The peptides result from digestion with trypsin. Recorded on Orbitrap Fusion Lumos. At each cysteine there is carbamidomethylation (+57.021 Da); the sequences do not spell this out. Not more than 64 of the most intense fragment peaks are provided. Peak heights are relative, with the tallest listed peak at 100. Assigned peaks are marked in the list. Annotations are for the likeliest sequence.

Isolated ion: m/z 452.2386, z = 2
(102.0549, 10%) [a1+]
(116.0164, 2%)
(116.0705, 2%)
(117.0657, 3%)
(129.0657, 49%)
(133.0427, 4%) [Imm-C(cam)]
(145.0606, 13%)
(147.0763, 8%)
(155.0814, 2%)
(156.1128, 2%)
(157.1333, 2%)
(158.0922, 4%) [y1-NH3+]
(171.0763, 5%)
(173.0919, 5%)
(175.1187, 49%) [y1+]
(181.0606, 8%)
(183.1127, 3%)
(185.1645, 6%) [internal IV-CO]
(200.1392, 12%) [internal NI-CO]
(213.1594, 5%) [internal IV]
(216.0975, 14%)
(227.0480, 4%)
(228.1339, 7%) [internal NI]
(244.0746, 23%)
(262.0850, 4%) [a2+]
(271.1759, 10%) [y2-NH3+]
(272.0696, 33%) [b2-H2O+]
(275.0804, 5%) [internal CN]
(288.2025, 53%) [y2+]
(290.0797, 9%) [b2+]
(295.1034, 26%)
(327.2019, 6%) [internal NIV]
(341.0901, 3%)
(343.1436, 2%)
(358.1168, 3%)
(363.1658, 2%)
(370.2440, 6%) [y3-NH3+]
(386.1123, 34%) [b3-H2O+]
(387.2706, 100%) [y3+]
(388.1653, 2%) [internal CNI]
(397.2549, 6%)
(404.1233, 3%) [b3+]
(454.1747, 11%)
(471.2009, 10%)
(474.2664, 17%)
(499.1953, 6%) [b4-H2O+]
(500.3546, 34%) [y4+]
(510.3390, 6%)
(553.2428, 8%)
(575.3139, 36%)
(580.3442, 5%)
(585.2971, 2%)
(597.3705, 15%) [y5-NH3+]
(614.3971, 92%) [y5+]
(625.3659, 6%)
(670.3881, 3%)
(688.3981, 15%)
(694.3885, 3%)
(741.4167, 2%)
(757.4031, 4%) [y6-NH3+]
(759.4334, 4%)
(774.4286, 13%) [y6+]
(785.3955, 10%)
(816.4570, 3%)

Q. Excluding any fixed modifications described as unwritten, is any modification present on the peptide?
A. No reportable modification.

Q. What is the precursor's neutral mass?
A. In daltons, 902.463, from (m/z − 1.00728) × 2.

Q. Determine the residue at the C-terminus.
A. That is arginine (R).

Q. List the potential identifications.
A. ECNIVIR, probability 99%

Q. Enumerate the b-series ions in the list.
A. b2 and b3.

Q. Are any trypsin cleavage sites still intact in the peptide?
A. Missed cleavages: none.

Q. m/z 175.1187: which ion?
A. m/z 175.1187: y1+, the last residue (R), charge 1+.

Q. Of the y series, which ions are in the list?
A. y1, y2, y3, y4, y5 and y6.